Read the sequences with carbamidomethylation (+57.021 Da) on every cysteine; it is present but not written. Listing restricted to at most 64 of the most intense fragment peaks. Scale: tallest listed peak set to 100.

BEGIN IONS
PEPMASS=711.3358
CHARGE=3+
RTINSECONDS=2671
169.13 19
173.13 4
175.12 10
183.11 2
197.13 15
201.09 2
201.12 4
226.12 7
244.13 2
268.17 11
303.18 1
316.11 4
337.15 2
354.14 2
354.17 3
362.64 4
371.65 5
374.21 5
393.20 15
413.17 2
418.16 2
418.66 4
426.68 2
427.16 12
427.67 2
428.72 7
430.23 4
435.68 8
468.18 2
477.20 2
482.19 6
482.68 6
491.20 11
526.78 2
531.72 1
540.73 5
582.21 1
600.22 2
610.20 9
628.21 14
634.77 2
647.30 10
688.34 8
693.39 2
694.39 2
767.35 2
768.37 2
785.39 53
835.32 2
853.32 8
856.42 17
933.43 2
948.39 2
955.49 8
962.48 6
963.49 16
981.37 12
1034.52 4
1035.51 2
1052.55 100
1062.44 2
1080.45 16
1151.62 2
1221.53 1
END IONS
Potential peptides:
1. ESHNCPQQVPVAPGQEAQR (confidence 99%)
Modified residues: only the fixed ones
Calculated mass: 2130.9865 Da
Bonds covered: 13 of 18
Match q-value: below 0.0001
Observed mass: 2130.986 Da
Annotated peaks: y_1 at 175.12, y_2 at 303.18, y_3 at 374.21, y_6 at 688.34, y_7 at 785.39, y_7^2 at 393.20, y_8 at 856.42, y_8^2 at 428.72, y_9 at 955.49, y_10 at 1052.55, y_10^2 at 526.78, y_11 at 1151.62, b_3 at 354.14, b_4 at 468.18, b_5 at 628.21, b_7 at 853.32, b_7^2 at 427.16, b_8 at 981.37, b_8^2 at 491.20, b_9 at 1080.45, b_9^2 at 540.73, y_7-NH3 at 768.37, y_10-NH3 at 1035.51, b_5-H2O at 610.20, b_7-H2O at 835.32, b_7-H2O^2 at 418.16, b_7-NH3^2 at 418.66, b_8-H2O^2 at 482.19, b_8-NH3^2 at 482.68, b_9-H2O at 1062.44, b_9-H2O^2 at 531.72, a_5 at 600.22, int VP-CO at 169.13, int VP at 197.13, int EA at 201.09, int PQ at 226.12, int PVA at 268.17, int PQQ at 354.17

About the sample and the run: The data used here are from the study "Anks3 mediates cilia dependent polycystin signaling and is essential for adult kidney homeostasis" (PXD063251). Sample organism: Mus musculus. Recorded for this sample: strain: Pkd1 flox/flox; Pax8rtTA; TetOCre; material: primary kidney cell culture; extract: anti-Anks3 immunoprecipitate, 75 kDa gel band. Protease used: trypsin. The mass spectrometer was Q Exactive Plus.